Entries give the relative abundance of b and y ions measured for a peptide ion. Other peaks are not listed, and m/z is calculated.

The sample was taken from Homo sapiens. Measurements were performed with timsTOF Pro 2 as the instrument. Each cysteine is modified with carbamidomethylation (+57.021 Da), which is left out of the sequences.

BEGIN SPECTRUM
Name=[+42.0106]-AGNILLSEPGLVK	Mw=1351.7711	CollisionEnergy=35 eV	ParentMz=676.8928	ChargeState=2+
#m/z	int	label
246.181	0.128	y2
398.203	0.656	b4
511.287	0.672	b5
624.372	0.174	b6
711.404	0.144	b7
729.414	0.600	y7
842.498	1.000	y8
955.582	0.292	y9
END SPECTRUM

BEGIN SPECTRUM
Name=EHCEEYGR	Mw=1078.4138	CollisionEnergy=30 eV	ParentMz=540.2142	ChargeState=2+
#m/z	int	label
267.109	1.000	b2
395.204	0.612	y3
524.246	0.510	y4
653.289	0.898	y5
813.320	0.531	y6
END SPECTRUM

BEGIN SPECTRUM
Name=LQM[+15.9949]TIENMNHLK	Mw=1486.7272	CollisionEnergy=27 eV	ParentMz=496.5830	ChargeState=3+
#m/z	int	label
242.150	1.000	b2
397.256	0.855	y3
490.233	0.727	b4
511.299	0.964	y4
603.317	0.763	b5
623.800	0.691	y10^2+
642.339	0.691	y5
756.382	0.855	y6
885.425	0.491	y7
END SPECTRUM

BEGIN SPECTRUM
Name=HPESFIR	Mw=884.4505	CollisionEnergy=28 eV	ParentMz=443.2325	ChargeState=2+
#m/z	int	label
235.119	0.337	b2
364.162	0.141	b3
435.271	0.276	y3
451.194	0.245	b4
522.303	0.595	y4
598.262	0.258	b5
651.346	0.491	y5
748.399	1.000	y6
END SPECTRUM

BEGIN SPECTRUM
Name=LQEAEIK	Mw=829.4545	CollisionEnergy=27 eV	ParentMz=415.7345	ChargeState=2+
#m/z	int	label
242.150	0.390	b2
260.197	0.712	y2
389.239	0.363	y3
460.277	0.747	y4
571.272	0.281	b5
589.319	0.925	y5
717.378	1.000	y6
END SPECTRUM

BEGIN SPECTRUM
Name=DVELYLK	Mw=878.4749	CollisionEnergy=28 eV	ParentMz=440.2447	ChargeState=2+
#m/z	int	label
215.103	0.116	b2
260.197	0.686	y2
344.145	0.267	b3
423.260	0.628	y3
536.344	0.546	y4
665.387	1.000	y5
764.455	0.267	y6
END SPECTRUM

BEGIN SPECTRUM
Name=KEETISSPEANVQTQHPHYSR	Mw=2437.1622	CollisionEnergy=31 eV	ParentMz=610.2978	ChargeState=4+
#m/z	int	label
262.151	0.820	y2
425.214	0.197	y3
488.235	0.361	b4
577.279	0.935	y9^2+
601.319	0.623	b5
659.326	0.803	y5
683.834	1.000	y11^2+
775.383	0.541	b7
783.874	0.902	y13^2+
END SPECTRUM

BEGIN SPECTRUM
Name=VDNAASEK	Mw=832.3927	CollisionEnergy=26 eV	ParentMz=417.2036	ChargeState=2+
#m/z	int	label
215.103	0.524	b2
329.146	1.000	b3
363.187	0.698	y3
434.225	0.793	y4
505.262	0.920	y5
558.252	0.460	b6
619.305	0.762	y6
734.332	0.365	y7
END SPECTRUM

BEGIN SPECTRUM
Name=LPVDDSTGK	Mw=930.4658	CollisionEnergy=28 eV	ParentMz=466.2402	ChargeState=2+
#m/z	int	label
305.182	0.167	y3
392.214	0.380	y4
425.239	0.045	b4
507.241	0.253	y5
540.266	0.118	b5
622.268	0.522	y6
627.298	0.106	b6
721.336	1.000	y7
785.368	0.086	b8
818.389	0.282	y8
END SPECTRUM

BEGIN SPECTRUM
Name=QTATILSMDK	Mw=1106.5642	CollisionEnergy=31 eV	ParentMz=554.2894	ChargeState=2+
#m/z	int	label
230.114	0.241	b2
262.140	0.291	y2
301.151	0.217	b3
393.180	0.241	y3
402.198	0.123	b4
480.212	0.498	y4
593.296	1.000	y5
628.366	0.113	b6
706.380	0.655	y6
807.428	0.414	y7
878.465	0.236	y8
979.513	0.222	y9
END SPECTRUM

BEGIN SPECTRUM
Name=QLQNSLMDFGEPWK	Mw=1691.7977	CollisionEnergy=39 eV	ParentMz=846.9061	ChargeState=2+
#m/z	int	label
242.150	0.337	b2
370.208	0.517	b3
430.245	1.000	y3
484.251	0.719	b4
559.287	0.461	y4
571.283	0.461	b5
616.309	0.584	y5
684.367	0.494	b6
763.377	0.315	y6
878.404	0.371	y7
930.435	0.124	b8
1009.445	0.259	y8
1122.529	0.494	y9
1323.604	0.449	y11
END SPECTRUM

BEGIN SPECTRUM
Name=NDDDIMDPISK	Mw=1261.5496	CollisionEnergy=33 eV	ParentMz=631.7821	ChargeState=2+
#m/z	int	label
230.077	0.185	b2
234.145	0.250	y2
345.104	0.259	b3
347.229	0.220	y3
444.282	1.000	y4
460.131	0.341	b4
559.309	0.284	y5
573.215	0.099	b5
690.349	0.953	y6
704.256	0.121	b6
803.433	0.052	y7
819.283	0.043	b7
918.460	0.310	y8
1033.487	0.086	y9
END SPECTRUM